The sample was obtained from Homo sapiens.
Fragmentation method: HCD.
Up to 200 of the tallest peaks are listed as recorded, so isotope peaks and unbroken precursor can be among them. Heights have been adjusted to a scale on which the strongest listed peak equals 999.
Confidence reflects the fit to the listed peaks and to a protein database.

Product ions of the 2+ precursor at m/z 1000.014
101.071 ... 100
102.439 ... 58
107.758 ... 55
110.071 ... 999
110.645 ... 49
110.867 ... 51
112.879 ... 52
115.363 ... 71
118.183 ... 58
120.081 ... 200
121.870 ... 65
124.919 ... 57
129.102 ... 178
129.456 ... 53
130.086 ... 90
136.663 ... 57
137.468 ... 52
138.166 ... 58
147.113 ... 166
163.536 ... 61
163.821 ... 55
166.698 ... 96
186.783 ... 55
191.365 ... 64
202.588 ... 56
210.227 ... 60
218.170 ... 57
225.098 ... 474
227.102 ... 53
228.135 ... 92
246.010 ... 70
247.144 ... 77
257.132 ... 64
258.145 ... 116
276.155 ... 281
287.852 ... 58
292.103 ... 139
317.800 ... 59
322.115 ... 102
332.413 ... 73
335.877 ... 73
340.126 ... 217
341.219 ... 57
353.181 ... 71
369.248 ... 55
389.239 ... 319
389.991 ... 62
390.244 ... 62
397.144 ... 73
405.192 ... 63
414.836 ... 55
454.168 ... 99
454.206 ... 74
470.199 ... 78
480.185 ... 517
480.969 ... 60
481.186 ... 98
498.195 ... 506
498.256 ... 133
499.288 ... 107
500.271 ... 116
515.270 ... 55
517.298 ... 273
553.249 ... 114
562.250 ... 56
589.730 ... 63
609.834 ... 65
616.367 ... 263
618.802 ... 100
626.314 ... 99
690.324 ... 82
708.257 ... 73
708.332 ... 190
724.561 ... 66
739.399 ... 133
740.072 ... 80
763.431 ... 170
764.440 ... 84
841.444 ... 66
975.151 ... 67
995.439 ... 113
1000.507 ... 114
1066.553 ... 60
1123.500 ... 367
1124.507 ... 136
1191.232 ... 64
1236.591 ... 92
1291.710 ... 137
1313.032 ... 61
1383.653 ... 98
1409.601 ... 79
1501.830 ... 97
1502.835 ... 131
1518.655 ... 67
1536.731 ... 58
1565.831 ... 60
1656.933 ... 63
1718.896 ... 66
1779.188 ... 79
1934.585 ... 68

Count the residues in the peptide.
Length: 18 residues.

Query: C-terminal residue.
Lysine (K).

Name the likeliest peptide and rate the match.
HSDGTPLTADQIFVQLEK
Confidence: 0.99

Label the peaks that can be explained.
101.07 (imm Q); 110.07 (imm H); 120.08 (imm F); 129.10 (y1-H2O); 130.09 (y1-NH3); 147.11 (y1); 225.10 (b2); 228.14 (int. VQ); 247.14 (int. FV); 258.15 (y2-H2O); 276.16 (y2); 322.12 (b3-H2O); 340.13 (b3); 341.22 (int. VQL); 389.24 (y3); 390.24 (y3 isotope); 397.14 (b4); 470.20 (a5); 480.19 (b5-H2O); 481.19 (b5-H2O isotope); 498.20 (b5); 498.26 (int. PLTAD); 499.29 (y4-H2O); 500.27 (y4-NH3); 517.30 (y4); 553.25 (b11-H2O 2+); 562.25 (b11 2+); 616.37 (y5); 618.80 (b12 2+); 626.31 (int. PLTADQ); 690.32 (b7-H2O); 708.33 (b7); 763.43 (y6); 764.44 (y6 isotope); 995.44 (b10); 1123.50 (b11); 1124.51 (b11 isotope); 1236.59 (b12); 1383.65 (b13); 1501.83 (y13); 1502.84 (y13 isotope)